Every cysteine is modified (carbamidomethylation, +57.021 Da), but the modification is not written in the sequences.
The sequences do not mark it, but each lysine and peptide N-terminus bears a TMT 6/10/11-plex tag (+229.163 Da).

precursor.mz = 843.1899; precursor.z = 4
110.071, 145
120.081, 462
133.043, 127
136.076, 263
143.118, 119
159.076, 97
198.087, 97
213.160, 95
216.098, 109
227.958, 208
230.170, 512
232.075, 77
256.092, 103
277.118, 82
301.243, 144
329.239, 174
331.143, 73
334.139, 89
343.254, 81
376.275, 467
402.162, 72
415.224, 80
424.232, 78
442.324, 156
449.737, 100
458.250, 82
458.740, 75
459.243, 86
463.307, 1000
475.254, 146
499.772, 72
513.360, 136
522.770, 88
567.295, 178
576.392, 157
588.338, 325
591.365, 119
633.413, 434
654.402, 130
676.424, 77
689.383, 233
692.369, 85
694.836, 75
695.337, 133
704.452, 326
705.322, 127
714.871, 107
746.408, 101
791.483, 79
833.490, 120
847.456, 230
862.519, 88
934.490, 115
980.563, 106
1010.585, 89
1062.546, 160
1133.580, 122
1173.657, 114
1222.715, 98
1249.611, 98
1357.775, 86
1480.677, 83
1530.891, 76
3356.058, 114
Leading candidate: NMITGTSQADCAVLIVAAGTGEFEAGISK
Reliability: 0.99
Mods: only the fixed ones | Calculated mass: 3368.7362 Da | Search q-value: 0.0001 | Precursor neutral mass: 3368.730 Da
What each peak is:
110.071, 145 [unassigned]
120.081, 462 [immonium F]
133.043, 127 [immonium C(cam)]
136.076, 263 [unassigned]
143.118, 119 [unassigned]
159.076, 97 [internal TG]
198.087, 97 [internal SQ-H2O]
213.160, 95 [internal VL]
216.098, 109 [internal SQ]
227.958, 208 [unassigned]
230.170, 512 [tag ion]
232.075, 77 [internal CA]
256.092, 103 [unassigned]
277.118, 82 [internal EF]
301.243, 144 [unassigned]
329.239, 174 [unassigned]
331.143, 73 [internal CAV]
334.139, 89 [internal GEF]
343.254, 81 [unassigned]
376.275, 467 [y1]
402.162, 72 [internal SQAD]
415.224, 80 [unassigned]
424.232, 78 [unassigned]
442.324, 156 [unassigned]
449.737, 100 [unassigned]
458.250, 82 [unassigned]
458.740, 75 [unassigned]
459.243, 86 [unassigned]
463.307, 1000 [y2]
475.254, 146 [b2]
499.772, 72 [unassigned]
513.360, 136 [unassigned]
522.770, 88 [unassigned]
567.295, 178 [unassigned]
576.392, 157 [y3]
588.338, 325 [b3]
591.365, 119 [unassigned]
633.413, 434 [y4]
654.402, 130 [unassigned]
676.424, 77 [unassigned]
689.383, 233 [b4]
692.369, 85 [unassigned]
694.836, 75 [unassigned]
695.337, 133 [unassigned]
704.452, 326 [y5]
705.322, 127 [unassigned]
714.871, 107 [unassigned]
746.408, 101 [b5]
791.483, 79 [unassigned]
833.490, 120 [y6]
847.456, 230 [b6]
862.519, 88 [unassigned]
934.490, 115 [b7]
980.563, 106 [y7]
1010.585, 89 [unassigned]
1062.546, 160 [b8]
1133.580, 122 [b9]
1173.657, 114 [unassigned]
1222.715, 98 [unassigned]
1249.611, 98 [unassigned]
1357.775, 86 [unassigned]
1480.677, 83 [unassigned]
1530.891, 76 [unassigned]
3356.058, 114 [unassigned]

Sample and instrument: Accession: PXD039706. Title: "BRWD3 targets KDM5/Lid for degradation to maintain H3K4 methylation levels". organism=Drosophila melanogaster. Experimental condition: material: embryos; time: 18-24 h after egg laying; extract: anti-HA immunoprecipitation; mixed conditions: BRWD3-HA IP and Oregon-R control IP, 3 replicates each. Proteins were digested with trypsin. Data were collected with HCD fragmentation on Orbitrap Fusion.